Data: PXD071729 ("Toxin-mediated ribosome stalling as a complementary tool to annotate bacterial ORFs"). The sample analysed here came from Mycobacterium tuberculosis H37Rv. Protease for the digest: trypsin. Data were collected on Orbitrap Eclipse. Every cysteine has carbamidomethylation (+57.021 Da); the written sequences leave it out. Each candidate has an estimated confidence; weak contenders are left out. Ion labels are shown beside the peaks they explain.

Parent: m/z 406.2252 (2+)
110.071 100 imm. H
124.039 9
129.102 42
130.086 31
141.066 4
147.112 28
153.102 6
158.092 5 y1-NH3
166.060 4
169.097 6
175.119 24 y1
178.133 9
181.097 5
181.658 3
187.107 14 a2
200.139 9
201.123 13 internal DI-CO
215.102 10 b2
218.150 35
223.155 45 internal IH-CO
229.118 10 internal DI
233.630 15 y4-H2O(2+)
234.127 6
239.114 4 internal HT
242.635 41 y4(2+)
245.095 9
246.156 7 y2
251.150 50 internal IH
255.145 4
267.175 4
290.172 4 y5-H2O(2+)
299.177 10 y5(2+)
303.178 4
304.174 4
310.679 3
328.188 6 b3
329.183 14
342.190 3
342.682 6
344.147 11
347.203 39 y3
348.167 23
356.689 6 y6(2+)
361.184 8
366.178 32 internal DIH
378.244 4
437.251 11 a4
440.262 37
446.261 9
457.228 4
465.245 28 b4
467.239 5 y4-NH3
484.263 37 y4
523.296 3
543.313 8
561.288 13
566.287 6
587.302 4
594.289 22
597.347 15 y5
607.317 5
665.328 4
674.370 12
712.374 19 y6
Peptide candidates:
- VDIHTAR (confidence 99%)
Mods: none
Chemical formula: C34H58N12O11
Protein: Small ribosomal subunit protein uS3 (rpsC, P9WH37)
Residues: 65-71
Protein's organism: Mycobacterium tuberculosis
Order taken from the database: none